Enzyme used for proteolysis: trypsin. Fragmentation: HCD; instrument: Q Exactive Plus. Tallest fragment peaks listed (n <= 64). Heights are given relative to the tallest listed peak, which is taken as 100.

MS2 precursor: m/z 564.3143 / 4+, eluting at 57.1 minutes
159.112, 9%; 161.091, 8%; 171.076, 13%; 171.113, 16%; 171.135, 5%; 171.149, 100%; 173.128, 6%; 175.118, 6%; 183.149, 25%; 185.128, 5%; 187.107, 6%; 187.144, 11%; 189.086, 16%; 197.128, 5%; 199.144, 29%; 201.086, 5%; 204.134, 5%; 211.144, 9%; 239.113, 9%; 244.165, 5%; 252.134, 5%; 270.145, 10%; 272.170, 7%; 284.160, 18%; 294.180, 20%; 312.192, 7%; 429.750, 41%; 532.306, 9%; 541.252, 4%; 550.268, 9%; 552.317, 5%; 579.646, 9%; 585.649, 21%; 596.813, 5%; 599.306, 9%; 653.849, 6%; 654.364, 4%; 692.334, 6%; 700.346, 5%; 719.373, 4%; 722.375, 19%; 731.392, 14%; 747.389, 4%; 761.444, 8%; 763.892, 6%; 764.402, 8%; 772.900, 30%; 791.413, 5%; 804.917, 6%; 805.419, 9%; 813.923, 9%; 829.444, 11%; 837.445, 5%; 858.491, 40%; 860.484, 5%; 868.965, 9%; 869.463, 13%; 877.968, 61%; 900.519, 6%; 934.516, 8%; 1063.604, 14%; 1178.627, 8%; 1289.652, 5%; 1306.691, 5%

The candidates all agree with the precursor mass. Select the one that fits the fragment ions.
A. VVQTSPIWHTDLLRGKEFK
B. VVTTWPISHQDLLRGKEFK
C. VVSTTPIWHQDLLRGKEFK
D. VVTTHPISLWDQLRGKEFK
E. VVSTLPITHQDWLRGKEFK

E fits best.

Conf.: 99%
Ions assigned: 159.112 [VS-CO internal] | 161.091 [ST-CO internal] | 171.076 [ST-H2O internal] | 171.149 [a2] | 183.149 [LP-CO internal] | 187.107 [VS internal] | 189.086 [ST internal] | 199.144 [b2] | 211.144 [LP internal] | 239.113 [TH internal] | 294.180 [y2] | 312.192 [TLP internal] | 532.306 [y8++] | 585.649 [y14+++] | 653.849 [y10++] | 654.364 [b17+++] | 692.334 [PITHQD internal] | 722.375 [y11++] | 763.892 [y12-H2O++] | 772.900 [y12++] | 829.444 [y13++] | 868.965 [y14-H2O++] | 869.463 [y14-NH3++] | 877.968 [y14++] | 934.516 [y15++] | 1063.604 [y8] | 1178.627 [y9] | 1289.652 [y10-NH3] | 1306.691 [y10]